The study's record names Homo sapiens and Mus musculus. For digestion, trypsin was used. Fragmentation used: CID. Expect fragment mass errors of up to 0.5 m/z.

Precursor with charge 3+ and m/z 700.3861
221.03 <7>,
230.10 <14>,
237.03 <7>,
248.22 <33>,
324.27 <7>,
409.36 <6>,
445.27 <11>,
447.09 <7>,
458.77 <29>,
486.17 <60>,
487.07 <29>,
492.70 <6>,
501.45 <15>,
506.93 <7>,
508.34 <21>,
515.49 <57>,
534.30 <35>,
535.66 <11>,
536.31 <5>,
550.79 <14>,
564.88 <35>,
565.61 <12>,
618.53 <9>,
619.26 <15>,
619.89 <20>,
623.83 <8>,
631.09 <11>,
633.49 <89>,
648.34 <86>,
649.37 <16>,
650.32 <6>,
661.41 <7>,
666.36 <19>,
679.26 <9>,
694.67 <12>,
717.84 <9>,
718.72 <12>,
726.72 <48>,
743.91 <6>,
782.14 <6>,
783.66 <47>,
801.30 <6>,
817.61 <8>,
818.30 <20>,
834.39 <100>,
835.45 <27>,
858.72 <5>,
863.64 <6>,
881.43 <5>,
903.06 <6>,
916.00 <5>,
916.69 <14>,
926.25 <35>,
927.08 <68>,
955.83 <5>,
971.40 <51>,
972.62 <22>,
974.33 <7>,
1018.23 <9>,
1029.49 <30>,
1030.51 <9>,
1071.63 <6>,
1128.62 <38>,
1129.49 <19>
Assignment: [TMT6plex]-YSGELHLVHWNSAK[TMT6plex]
Chance of being right: 0.99
PTMs: a TMT 6/10/11-plex tag on the N-terminus and a TMT 6/10/11-plex tag on K14 | Molecular formula: C91[13C]8H149N23[15N]2O25 | Precursor mass error: -0.0 ppm | Intensity explained: 60% | Bonds covered: 8 of 13 | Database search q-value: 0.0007 | Residues the ladder does not order: Y1-G3, L5-H6, S12-K14
Annotation: y3 534.30; y4 648.34; y5 834.39; y6 971.40; y6^2 486.17; y7^2 535.66; y11^2 782.14; b4 666.36; b6^2 458.77; b7 1029.49; b7^2 515.49; b8 1128.62; b8^2 564.88; b9^2 633.49; b10^2 726.72; b11^2 783.66; prec-18^3 694.67; y4 iso1 649.37; y5 iso1 835.45; b7 iso1 1030.51; b8 iso1 1129.49